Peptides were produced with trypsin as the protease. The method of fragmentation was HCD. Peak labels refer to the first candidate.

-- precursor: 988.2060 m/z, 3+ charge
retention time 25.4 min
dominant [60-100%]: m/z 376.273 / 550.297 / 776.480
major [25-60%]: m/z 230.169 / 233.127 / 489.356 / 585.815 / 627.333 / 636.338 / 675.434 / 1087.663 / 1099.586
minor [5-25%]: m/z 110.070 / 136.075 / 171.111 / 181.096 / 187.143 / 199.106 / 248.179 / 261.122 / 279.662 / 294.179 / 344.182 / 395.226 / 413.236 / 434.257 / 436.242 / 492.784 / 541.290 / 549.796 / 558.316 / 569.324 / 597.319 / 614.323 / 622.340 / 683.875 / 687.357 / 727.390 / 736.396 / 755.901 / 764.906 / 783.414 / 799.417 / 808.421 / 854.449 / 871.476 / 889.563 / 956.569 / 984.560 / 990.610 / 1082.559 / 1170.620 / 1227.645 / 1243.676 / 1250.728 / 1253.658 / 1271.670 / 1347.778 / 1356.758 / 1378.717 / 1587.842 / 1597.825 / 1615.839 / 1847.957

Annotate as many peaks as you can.
y1 +K[TMT6plex] 376.273, y2 +I 489.356, y3 +W 675.434, y4 +T 776.480, y5 +I 889.563, y6 +T 990.610, y7 +P 1087.663, y8 +Y 1250.728, y9 +P 1347.778, b3 +[TMT6plex]-RGD 558.316, b3++ 279.662, b4 +E 687.357, b4++ 344.182, b6 +IA 871.476, b6++ 436.242, b7 +L 984.560, b7++ 492.784, b8 +D 1099.586, b8++ 550.297, b9 +A 1170.620, b9++ 585.815, b10 +T 1271.670, b10++ 636.338, b12++ +IS 736.396, b13++ +G 764.906, b14 +S 1615.839, b14++ 808.421, b3-NH3 541.290, b5-NH3 783.414, b6-NH3 854.449, b8-NH3 1082.559, b10-H2O 1253.658, b10-H2O++ 627.333, b11-H2O++ 683.875, b12-H2O++ 727.390, b13-H2O++ 755.901, b14-H2O 1597.825, b14-H2O++ 799.417, a7 956.569, a10 1243.676, a14 1587.842, PT-CO internal 171.111, PT-H2O internal 181.096, PT internal 199.106, PY-CO internal 233.127, PY internal 261.122, IALD internal 413.236, imm(Y) 136.075, tag ion 230.169

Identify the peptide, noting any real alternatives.
[TMT6plex]-RGDEIALDATISGSPYPTITWIK[TMT6plex]
Conf.: high

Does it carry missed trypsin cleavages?
Missed cleavage count: 1; located after R1.

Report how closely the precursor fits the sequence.
Theory gives m/z 988.2145; the error is then -8.6 ppm.

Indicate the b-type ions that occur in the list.
b3, b4, b6, b7, b8, b9, b10, b12, b13 and b14.